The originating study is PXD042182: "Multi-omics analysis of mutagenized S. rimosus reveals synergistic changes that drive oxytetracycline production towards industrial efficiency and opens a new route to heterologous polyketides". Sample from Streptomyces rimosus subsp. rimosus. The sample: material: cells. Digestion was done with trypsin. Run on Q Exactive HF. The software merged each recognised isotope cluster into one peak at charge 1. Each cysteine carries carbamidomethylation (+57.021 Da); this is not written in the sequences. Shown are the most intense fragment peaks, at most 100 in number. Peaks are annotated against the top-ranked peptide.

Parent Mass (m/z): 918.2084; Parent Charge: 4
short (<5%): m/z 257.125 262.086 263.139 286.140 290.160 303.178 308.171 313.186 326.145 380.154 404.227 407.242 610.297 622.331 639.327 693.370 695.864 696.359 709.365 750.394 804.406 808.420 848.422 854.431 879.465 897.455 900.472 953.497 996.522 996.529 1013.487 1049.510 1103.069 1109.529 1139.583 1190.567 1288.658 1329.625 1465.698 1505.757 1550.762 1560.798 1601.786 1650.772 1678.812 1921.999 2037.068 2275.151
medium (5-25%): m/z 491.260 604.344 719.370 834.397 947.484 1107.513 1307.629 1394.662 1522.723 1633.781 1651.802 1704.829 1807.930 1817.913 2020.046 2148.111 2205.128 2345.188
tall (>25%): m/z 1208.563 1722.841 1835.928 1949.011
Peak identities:
internal AQG 257.125
internal CT 262.086
b(3)-H2O 290.160
y(3) 303.178
b(3) 308.171
internal LAQ 313.186
y(4) 404.227
b(4) 407.242
y(5) 491.260
y(6) 604.344
b(7) 622.331
b(14)(2+) 639.327
b(8) 693.370
b(15)(2+) 695.864
b(15)(2+) M+1 696.359
y(7) 719.370
b(9) 750.394
y(8) 834.397
b(10) 897.455
y(9) 947.484
b(11) 996.529
b(23)(2+) 1103.069
y(10) 1107.513
y(11) 1208.563
y(12) 1307.629
y(13) 1394.662
y(14) 1465.698
y(15) 1522.723
b(16) 1550.762
y(16) 1650.772
b(17) 1651.802
b(18)-H2O 1704.829
b(18) 1722.841
a(19) 1807.930
b(19)-H2O 1817.913
b(19) 1835.928
b(20) 1949.011
b(21) 2020.046
b(22) 2148.111
b(23) 2205.128
b(25)-H2O 2345.188
Proposed peptide: HAVVTGGAGFVGSHLCTALLAQGASVTCIDDLSTGAR (almost certain)
Modified residues: only the fixed ones
Chemical formula: C155H253N47O52S2
Monoisotopic mass: 3668.8039 Da
Mass error: +0.2 ppm
Explained intensity: 89%
Cleavages seen: 28 of 36
Protein: dTDP-glucose 4,6-dehydratase (strE2, A0ABY3YWX4)
Position in protein: 11-47
Taxon: Streptomyces rimosus
Neutral mass: 3668.804 Da